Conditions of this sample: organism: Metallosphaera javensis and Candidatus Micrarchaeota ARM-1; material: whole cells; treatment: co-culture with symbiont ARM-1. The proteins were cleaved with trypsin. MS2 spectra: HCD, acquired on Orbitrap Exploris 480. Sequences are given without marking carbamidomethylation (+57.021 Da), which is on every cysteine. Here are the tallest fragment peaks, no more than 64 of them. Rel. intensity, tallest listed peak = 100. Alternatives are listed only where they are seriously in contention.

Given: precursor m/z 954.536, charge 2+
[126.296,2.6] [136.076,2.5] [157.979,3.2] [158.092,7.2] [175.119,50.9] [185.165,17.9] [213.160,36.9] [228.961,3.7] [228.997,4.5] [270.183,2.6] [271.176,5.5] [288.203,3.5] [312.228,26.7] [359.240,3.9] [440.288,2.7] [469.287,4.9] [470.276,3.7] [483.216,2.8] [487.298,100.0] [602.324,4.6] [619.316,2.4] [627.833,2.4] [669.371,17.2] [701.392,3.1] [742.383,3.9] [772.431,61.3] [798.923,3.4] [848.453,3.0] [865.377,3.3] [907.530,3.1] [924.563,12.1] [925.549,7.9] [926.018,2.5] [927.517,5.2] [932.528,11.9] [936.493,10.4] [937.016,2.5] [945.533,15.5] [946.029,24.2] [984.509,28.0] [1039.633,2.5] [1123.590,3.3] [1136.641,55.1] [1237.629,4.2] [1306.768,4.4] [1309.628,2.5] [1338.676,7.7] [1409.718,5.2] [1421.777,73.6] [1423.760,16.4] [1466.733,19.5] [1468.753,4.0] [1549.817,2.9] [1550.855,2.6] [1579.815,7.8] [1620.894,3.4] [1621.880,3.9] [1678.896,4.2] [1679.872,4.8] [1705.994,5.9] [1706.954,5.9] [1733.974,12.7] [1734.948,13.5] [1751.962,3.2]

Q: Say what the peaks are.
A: 158.092 (y1-NH3) | 175.119 (y1) | 185.165 (a2) | 213.160 (b2) | 270.183 (internal-VIG) | 271.176 (y2-NH3) | 288.203 (y2) | 312.228 (b3) | 359.240 (y3) | 469.287 (y4-H2O) | 470.276 (y4-NH3) | 487.298 (y4) | 602.324 (y5) | 619.316 (y11-NH3^2) | 627.833 (y11^2) | 701.392 (y6) | 742.383 (y14^2) | 772.431 (y7) | 798.923 (y15^2) | 848.453 (y16^2) | 907.530 (b9-NH3) | 924.563 (b9) | 945.533 (p-H2O^2) | 946.029 (p-NH3^2) | 984.509 (y9) | 1123.590 (y10-NH3) | 1136.641 (b11) | 1237.629 (y11-NH3) | 1338.676 (y12-NH3) | 1409.718 (y13-NH3) | 1421.777 (b14) | 1466.733 (y14-NH3) | 1579.815 (y15-NH3) | 1678.896 (y16-NH3)

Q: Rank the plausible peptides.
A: {"IVVIGATNRPDAVDQALR": 0.99}